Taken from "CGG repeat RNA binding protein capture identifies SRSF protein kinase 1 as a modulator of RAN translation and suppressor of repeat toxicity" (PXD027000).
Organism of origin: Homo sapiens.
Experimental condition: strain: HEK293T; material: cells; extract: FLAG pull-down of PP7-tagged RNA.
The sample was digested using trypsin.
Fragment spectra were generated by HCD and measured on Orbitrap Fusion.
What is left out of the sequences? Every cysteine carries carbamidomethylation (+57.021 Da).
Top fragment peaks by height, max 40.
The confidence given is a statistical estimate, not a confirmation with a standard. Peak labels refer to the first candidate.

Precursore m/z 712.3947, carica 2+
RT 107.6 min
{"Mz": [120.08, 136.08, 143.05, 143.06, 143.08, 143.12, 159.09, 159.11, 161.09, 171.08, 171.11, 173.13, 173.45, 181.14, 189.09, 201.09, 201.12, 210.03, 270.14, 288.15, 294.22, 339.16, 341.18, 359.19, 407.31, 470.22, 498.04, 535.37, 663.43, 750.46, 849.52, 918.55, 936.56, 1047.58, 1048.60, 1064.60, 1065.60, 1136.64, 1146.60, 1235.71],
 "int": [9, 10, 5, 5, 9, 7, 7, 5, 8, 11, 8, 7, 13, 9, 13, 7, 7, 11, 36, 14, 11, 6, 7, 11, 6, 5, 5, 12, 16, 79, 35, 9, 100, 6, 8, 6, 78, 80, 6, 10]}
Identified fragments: 181.14 (y1) | 294.22 (y2) | 407.31 (y3) | 535.37 (y4) | 663.43 (y5) | 750.46 (y6) | 849.52 (y7) | 936.56 (y8) | 1065.60 (y9) | 1136.64 (y10) | 1235.71 (y11) | 189.09 (b2) | 288.15 (b3) | 359.19 (b4) | 918.55 (y8-18) | 1047.58 (y9-18) | 171.08 (b2-18) | 270.14 (b3-18) | 341.18 (b4-18) | 470.22 (b5-18) | 161.09 (a2) | 143.12 (int(VA-28)) | 171.11 (int(VA)) | 173.13 (int(TV-28)) | 201.09 (int(AE)) | 201.12 (int(TV))
Ranking:
* STVAESVSQQILR[+6.0201] | 99%
Theoretical neutral mass: 1422.7774 Da
Error: -1.8 ppm
Explained intensity: 85%
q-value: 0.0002
Source protein: Active regulator of SIRT1 (RPS19BP1, Q86WX3)
Protein positions: 84-96
Species: Homo sapiens
Neutral mass: 1422.775 Da
Order not shown by the fragments: S1-T2